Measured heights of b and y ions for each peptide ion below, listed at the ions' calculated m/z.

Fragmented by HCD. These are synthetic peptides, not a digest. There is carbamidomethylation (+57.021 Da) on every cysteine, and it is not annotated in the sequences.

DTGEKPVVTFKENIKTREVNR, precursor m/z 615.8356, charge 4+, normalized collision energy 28
748.753,100 [y(19) 3+]
629.847,57 [y(10) 2+]
644.034,43 [y(16) 3+]
693.894,36 [y(11) 2+]
767.428,29 [y(12) 2+]
817.952,29 [y(13) 2+]
175.119,14 [y(1)]
217.082,14 [b(2)]
462.932,14 [y(11) 3+]
511.955,14 [y(12) 3+]
545.637,14 [y(13) 3+]
565.325,14 [y(9) 2+]
686.732,14 [y(17) 3+]
727.362,14 [b(7)]
965.547,14 [y(16) 2+]
826.430,7 [b(8)]
867.487,7 [y(14) 2+]

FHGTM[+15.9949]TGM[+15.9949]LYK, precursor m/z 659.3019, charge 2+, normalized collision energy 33
285.135,100 [b(2)]
310.176,20 [y(2)]
147.113,18 [y(1)]
1033.469,17 [y(9)]
585.768,16 [y(10) 2+]
627.317,15 [y(5)]
342.156,11 [b(3)]
895.344,9 [b(8)]
748.308,7 [b(7)]
423.260,6 [y(3)]
1008.428,5 [b(9)]
728.365,4 [y(6)]
443.204,3 [b(4)]
448.175,3 [b(8) 2+]
570.296,2 [y(4)]
875.400,2 [y(7)]
976.448,2 [y(8)]
590.239,1 [b(5)]

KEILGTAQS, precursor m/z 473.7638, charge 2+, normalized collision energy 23
713.419,100 [b(7)]
484.313,69 [b(4)]
841.478,57 [b(8)]
642.382,55 [b(6)]
371.229,36 [b(3)]
106.050,33 [y(1)]
234.108,32 [y(2)]
357.213,20 [b(7) 2+]
421.243,19 [b(8) 2+]
463.215,19 [y(5)]
576.299,17 [y(6)]
541.334,12 [b(5)]
305.146,9 [y(3)]
258.145,6 [b(2)]
321.695,5 [b(6) 2+]
406.193,4 [y(4)]
689.383,2 [y(7)]